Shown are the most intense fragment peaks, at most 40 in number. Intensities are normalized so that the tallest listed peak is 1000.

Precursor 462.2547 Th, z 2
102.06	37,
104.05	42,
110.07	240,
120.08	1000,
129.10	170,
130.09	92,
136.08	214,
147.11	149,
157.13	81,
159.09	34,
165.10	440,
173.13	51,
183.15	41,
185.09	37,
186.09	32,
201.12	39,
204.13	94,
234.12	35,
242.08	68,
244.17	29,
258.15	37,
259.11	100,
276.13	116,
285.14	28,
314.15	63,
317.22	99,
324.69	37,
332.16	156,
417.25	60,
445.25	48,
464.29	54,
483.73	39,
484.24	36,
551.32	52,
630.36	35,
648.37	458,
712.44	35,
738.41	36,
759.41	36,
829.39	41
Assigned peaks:
- 120.08: imm. F
- 648.37: y_6
- 129.10: y_1-H2O
- 332.16: internal PSF
- 147.11: y_1
- 276.13: b_2
- 259.11: b_2-NH3
- 317.22: y_3
- 204.13: y_2
- 130.09: y_1-NH3
- 314.15: internal PSF-H2O
- 464.29: y_4
- 551.32: y_5
- 445.25: internal PSFL
- 324.69: y_6 2+
- 185.09: internal PS
- 759.41: y_7-NH3
- 630.36: y_6-H2O
Top candidate: FQPSFLGK
Reliability: very strong
Mods: none
Calculated mass: 922.4913 Da
Share of listed intensity explained: 62%
Bond coverage: 6 of 7
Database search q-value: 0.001
Precursor neutral mass: 922.495 Da
Cleavage: one end was not made by the enzyme

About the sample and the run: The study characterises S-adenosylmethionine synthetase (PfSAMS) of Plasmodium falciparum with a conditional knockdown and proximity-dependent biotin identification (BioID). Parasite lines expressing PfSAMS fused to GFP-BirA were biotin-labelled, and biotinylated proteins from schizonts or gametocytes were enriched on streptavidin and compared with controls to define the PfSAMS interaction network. The sample: organism: Plasmodium falciparum; strain: NF54; extract: streptavidin pull-down of biotinylated proteins; method: nanoLC-MS/MS Orbitrap Exploris 480 DDA positive mode. The protease here was trypsin. Fragmentation was done with HCD.